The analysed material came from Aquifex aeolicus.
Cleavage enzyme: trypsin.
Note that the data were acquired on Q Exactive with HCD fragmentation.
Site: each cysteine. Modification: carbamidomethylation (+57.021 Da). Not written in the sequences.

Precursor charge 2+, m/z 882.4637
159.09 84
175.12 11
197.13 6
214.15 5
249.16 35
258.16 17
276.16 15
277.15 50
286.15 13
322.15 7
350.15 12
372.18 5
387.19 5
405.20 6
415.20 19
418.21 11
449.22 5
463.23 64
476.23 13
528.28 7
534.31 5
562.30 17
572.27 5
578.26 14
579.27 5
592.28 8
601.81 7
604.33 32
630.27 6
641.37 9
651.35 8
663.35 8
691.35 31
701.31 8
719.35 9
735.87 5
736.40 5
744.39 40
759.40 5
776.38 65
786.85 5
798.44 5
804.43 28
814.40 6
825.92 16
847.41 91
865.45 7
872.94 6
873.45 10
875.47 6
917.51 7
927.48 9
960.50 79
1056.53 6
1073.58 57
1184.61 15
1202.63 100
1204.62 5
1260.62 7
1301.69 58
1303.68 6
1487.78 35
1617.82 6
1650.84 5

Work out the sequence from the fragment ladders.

At charge 2+, a precursor m/z of 882.4637 gives a neutral mass of 1762.913 Da.

y-ion series, C-terminus onward, starting at 19.018 (water plus a proton):
y2 276.16: +257.14 = a gap (could be E + K, or R + T, in either order)
y3 405.20: +129.04 = E
y4 476.23: +71.03 = A
y5 604.33: +128.10 = K
y6 719.35: +115.02 = D
y7 776.38: +57.03 = G
y8 847.41: +71.03 = A
y9 960.50: +113.09 = L/I
y10 1073.58: +113.08 = L/I
y11 1202.63: +129.05 = E
y12 1301.69: +99.06 = V
y13 1487.78: +186.09 = W
y14 1650.84: +163.06 = Y
How far from the last y ion to MH+? 113.08 = L/I

b series, reading in from the N-terminus, initial value a proton (1.007):
b2 277.15: +276.14 = a gap (could be L/I + Y, in either order)
b3 463.23: +186.08 = W
b4 562.30: +99.07 = V
b5 691.35: +129.05 = E
b6 804.43: +113.08 = L/I
b7 917.51: +113.08 = L/I
b(n) 1617.82: +700.31 = residues left unassigned
Delta (MH+ - H2O - last b): 128.09 = K

Given the precursor mass, the b ion at 1617.82 and the y ion at 276.16 break bonds that are 129.05 apart: E

IYWVELLAGDKAEEK is the matched peptide, and its calculated mass is 1762.914 Da. These steps cannot tell L from I.

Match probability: 99%
Fragment annotation: 276.16 [y(2)] | 405.20 [y(3)] | 476.23 [y(4)] | 604.33 [y(5)] | 719.35 [y(6)] | 776.38 [y(7)] | 847.41 [y(8)] | 960.50 [y(9)] | 1073.58 [y(10)] | 1202.63 [y(11)] | 601.81 [y(11)^2+] | 1301.69 [y(12)] | 651.35 [y(12)^2+] | 1487.78 [y(13)] | 744.39 [y(13)^2+] | 1650.84 [y(14)] | 825.92 [y(14)^2+] | 277.15 [b(2)] | 463.23 [b(3)] | 562.30 [b(4)] | 691.35 [b(5)] | 804.43 [b(6)] | 917.51 [b(7)] | 1617.82 [b(14)] | 387.19 [y(3)-18] | 1184.61 [y(11)-18] | 249.16 [a(2)] | 534.31 [a(4)] | 663.35 [a(5)] | 873.45 [p-18^2+] | 286.15 [internal-WV] | 322.15 [internal-YW-28] | 350.15 [internal-YW] | 372.18 [internal-AGDK] | 415.20 [internal-WVE] | 449.22 [internal-YWV] | 528.28 [internal-WVEL] | 578.26 [internal-YWVE] | 159.09 [immonium W]